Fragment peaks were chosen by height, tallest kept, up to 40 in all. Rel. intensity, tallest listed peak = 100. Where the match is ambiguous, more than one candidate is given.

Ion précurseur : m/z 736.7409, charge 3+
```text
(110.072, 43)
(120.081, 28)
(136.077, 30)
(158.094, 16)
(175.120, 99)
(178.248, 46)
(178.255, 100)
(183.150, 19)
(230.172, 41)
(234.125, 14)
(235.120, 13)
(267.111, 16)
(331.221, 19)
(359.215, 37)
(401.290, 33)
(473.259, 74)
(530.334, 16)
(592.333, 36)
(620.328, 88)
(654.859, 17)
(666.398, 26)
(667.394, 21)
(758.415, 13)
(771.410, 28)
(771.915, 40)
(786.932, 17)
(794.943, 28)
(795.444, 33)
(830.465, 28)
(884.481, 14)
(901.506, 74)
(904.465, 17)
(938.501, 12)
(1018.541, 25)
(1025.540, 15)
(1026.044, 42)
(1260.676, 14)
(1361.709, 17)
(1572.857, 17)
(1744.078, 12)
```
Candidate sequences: {"(+229.16)-ENFPITGYRPHHELIR": "secure"}
PTMs: a TMT 6/10/11-plex tag on the N-terminus
Elemental formula: C98[13C]4H155N28[15N]O26
Precursor error: +9.3 ppm
Matched intensity: 71%
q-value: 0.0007
Source protein: Aspartate ammonia-lyase (Dhaf_4355, B8FVF8)
Protein positions: 28-43
Organism: Desulfitobacterium hafniense
Peak identities:
```text
(110.072, 43) (imm(H))
(120.081, 28) (imm(F))
(136.077, 30) (imm(Y))
(158.094, 16) (y1-17)
(175.120, 99) (y1)
(178.248, 46) (unassigned)
(178.255, 100) (unassigned)
(183.150, 19) (unassigned)
(230.172, 41) (intact tag)
(234.125, 14) (unassigned)
(235.120, 13) (internal PH)
(267.111, 16) (internal HE)
(331.221, 19) (a1)
(359.215, 37) (b1)
(401.290, 33) (y3)
(473.259, 74) (b2)
(530.334, 16) (y4)
(592.333, 36) (a3)
(620.328, 88) (b3)
(654.859, 17) (unassigned)
(666.398, 26) (unassigned)
(667.394, 21) (y5)
(758.415, 13) (unassigned)
(771.410, 28) (b11^2)
(771.915, 40) (b11^2+i)
(786.932, 17) (unassigned)
(794.943, 28) (y13^2)
(795.444, 33) (y13^2+i)
(830.465, 28) (b5)
(884.481, 14) (y7-17)
(901.506, 74) (y7)
(904.465, 17) (b13^2)
(938.501, 12) (unassigned)
(1018.541, 25) (unassigned)
(1025.540, 15) (unassigned)
(1026.044, 42) (unassigned)
(1260.676, 14) (y10-17)
(1361.709, 17) (y11-17)
(1572.857, 17) (unassigned)
(1744.078, 12) (unassigned)
```

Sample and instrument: Sample species: Desulfitobacterium hafniense DCB-2. Sample details: strain: DCB-2; material: cells; extract: OFF-Gel peptide fraction; fraction: 10. Cleavage enzyme: trypsin. Instrument and fragmentation method: Orbitrap Fusion Lumos, HCD.